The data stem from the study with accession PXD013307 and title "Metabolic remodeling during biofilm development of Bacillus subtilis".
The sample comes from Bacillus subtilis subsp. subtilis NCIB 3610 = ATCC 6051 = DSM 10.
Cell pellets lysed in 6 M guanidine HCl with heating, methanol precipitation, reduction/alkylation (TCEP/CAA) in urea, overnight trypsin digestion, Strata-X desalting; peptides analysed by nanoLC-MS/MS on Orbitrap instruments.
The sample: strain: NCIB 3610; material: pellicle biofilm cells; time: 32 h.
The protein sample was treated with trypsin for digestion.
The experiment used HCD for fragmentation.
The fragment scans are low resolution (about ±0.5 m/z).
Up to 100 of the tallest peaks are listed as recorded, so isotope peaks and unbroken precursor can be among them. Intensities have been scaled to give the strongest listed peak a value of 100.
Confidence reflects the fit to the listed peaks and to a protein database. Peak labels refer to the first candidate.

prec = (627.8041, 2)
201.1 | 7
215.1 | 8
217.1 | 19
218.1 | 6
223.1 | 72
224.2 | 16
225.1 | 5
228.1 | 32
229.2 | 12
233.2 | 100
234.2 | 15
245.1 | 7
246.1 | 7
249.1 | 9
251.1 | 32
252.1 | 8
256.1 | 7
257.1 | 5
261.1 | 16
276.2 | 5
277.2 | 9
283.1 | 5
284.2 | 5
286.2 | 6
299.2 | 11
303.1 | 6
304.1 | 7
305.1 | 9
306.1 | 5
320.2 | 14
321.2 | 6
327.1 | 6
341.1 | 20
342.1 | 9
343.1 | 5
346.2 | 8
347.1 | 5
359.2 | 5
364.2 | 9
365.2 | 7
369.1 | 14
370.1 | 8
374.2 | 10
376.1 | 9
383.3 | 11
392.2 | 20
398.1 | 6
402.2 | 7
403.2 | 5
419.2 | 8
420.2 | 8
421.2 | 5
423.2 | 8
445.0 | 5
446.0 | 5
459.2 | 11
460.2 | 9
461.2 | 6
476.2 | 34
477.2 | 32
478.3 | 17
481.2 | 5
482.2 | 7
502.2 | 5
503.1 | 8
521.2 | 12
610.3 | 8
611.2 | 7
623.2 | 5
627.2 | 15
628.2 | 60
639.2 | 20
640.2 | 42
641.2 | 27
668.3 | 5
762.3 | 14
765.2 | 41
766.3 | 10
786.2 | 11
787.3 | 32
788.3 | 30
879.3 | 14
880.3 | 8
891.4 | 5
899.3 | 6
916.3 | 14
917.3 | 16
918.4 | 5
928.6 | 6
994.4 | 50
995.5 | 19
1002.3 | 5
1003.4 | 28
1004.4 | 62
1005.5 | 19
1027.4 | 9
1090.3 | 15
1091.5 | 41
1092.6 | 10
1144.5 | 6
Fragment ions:
- a2, 233.2
- y9, 994.4
- y7, 765.2
- b10-17, 1091.5
- y4, 392.2
- y9 13C, 995.5
- b2, 261.1
- y8, 879.3
- y5, 521.2
- y7^2, 383.3
- b10-17 13C, 1092.6
- y4-18 or y7-18^2, 374.2
- y7 13C, 766.3
- b3, 376.1
- y3, 305.1
- y8 13C, 880.3
- y6, 668.3
Possible identities:
1. FIDNPFESGTK	99%
Elemental formula: C57H83N13O19
Theoretical neutral mass: 1253.5928 Da
Precursor mass error: +0.7 ppm
Bonds covered: 7 of 10
Protein match: Polyketide synthase PksN (pksN, O31782)
Position in protein: 840-850
Stretches of unproven order: F1-I2, G9-K11